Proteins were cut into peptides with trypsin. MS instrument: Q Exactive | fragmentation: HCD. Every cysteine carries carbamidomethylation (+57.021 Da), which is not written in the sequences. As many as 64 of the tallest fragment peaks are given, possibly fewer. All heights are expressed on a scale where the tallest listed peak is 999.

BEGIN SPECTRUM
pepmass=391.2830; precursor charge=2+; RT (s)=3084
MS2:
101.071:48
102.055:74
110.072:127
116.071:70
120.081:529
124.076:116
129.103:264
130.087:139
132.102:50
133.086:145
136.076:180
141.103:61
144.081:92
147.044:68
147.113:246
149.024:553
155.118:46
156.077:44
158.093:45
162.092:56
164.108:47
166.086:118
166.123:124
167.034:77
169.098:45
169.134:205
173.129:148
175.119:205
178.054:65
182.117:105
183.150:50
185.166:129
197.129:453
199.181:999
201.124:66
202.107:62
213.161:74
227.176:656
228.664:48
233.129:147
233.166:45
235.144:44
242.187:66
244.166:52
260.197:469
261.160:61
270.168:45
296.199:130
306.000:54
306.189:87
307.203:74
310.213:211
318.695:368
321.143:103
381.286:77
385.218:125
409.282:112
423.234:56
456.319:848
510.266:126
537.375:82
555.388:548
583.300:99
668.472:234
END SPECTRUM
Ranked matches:
1) LLVPVIK | almost certain
Mods: none | Intensity explained: 46% | Cleavages seen: 5 of 6 | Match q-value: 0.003 | Termini: one end was not made by the enzyme
Labelled peaks: 147.113 -> y1, 260.197 -> y2, 456.319 -> y4, 228.664 -> y4 2+, 555.388 -> y5, 668.472 -> y6, 227.176 -> b2, 129.103 -> y1-H2O, 130.087 -> y1-NH3, 242.187 -> y2-H2O, 199.181 -> a2, 296.199 -> VPV internal, 310.213 -> LVP internal, 409.282 -> LVPV internal